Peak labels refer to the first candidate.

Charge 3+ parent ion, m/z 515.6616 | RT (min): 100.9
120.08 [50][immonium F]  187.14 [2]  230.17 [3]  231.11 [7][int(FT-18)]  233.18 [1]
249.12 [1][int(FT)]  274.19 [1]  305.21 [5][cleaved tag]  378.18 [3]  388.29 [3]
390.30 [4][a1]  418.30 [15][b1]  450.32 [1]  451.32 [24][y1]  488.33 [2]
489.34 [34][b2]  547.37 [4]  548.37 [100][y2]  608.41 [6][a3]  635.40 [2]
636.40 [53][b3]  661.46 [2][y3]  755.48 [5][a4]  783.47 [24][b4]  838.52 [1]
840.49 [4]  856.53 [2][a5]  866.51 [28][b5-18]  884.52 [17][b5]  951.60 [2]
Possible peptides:
#1 (tmtpro)-IAFFTLPK(tmtpro), 99%
Modified residues: a TMTpro tag on the N-terminus and a TMTpro tag on K8
Molecular formula: C64[13C]14H123N11[15N]4O16
Precursor mass error: +0.4 ppm
Bonds covered: 7 of 7
From protein: Regulator of nonsense transcripts 1 (Upf1, A0A0U1RS25)
Residues: 337-344
Taxon: Rattus norvegicus
Neutral mass: 1543.963 Da
Stretches of unproven order: none

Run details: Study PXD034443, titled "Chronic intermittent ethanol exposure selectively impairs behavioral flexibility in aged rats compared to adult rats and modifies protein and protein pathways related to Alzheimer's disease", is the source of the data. In terms of species, the sample is from Rattus norvegicus. Sample conditions: material: hippocampus; time: young adult (8 weeks old at start); tmt mix: ethanol gavage and water gavage rats; fraction: 7. Digestion protease: trypsin. Spectrometer: Q Exactive HF.